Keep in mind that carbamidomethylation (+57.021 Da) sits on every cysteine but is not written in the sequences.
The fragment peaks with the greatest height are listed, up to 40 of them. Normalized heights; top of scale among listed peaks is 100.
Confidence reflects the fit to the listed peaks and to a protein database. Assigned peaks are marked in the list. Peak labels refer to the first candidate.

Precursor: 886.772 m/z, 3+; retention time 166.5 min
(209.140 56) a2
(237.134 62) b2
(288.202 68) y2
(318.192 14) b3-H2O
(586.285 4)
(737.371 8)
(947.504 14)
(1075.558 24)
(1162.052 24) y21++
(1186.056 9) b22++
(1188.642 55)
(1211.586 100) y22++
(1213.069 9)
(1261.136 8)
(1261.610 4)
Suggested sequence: HVVGSTSMDQVLTEGREQMAVDIR
Confidence: tentative
Other candidates: none close
Neutral mass: 2657.294 Da

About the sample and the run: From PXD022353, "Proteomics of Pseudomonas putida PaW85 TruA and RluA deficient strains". Sample: Pseudomonas putida KT2440. Recorded for this sample: strain: PaW85 (KT2440 isogenic); material: whole cells; genotype: truA deletion; medium: M9 glucose + casamino acids; time: mid-log phase. Proteins were subjected to digestion with trypsin. Acquired on LTQ Orbitrap XL.